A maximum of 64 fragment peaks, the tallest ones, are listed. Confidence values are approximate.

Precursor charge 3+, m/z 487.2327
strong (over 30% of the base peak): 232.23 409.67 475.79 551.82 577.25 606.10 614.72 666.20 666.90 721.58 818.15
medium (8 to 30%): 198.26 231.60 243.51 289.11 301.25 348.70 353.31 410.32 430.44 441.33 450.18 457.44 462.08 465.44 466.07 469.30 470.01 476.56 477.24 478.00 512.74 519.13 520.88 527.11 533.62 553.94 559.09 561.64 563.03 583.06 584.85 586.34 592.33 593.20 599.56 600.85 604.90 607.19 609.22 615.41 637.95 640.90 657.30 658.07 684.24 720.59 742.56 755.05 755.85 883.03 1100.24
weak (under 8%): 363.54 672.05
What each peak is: 232.23 = y2 +GR, 577.25 = y5 +TED, 353.31 = y6^2 +K, 551.82 = y9^2 +AYY, 609.22 = y10^2 +D, 666.20 = y11^2 +N, 592.33 = b5, 614.72 = b10^2, 593.20 = b5 M+1
Shortlist:
- KNDAYYKTEDGR - near certain
Molecular formula: C62H94N18O23
Monoisotopic mass: 1458.6739 Da
Precursor error: +1.6 ppm
Explained intensity: 28%
Protein match: SNF2 family DNA or RNA helicase (C8U37_10916, A0A2T5IKA2)
Location: 525-536
Species: Trichococcus patagoniensis

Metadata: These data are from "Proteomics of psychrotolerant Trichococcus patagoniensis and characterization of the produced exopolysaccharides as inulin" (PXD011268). Source organism: Trichococcus patagoniensis. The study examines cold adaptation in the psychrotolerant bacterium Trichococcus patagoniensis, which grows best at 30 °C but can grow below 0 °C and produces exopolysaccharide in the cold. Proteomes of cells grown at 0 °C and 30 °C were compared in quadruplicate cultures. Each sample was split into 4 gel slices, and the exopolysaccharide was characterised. Conditions of this sample: strain: DSM 18806T; material: cells; treatment: growth at 30 °C; extract: French press lysate, in-gel tryptic digest; fraction: gel slice a. Digestion enzyme: trypsin. Which instrument and fragmentation? LTQ Orbitrap and CID. Fragment masses are of low resolution, good to about 0.5 m/z.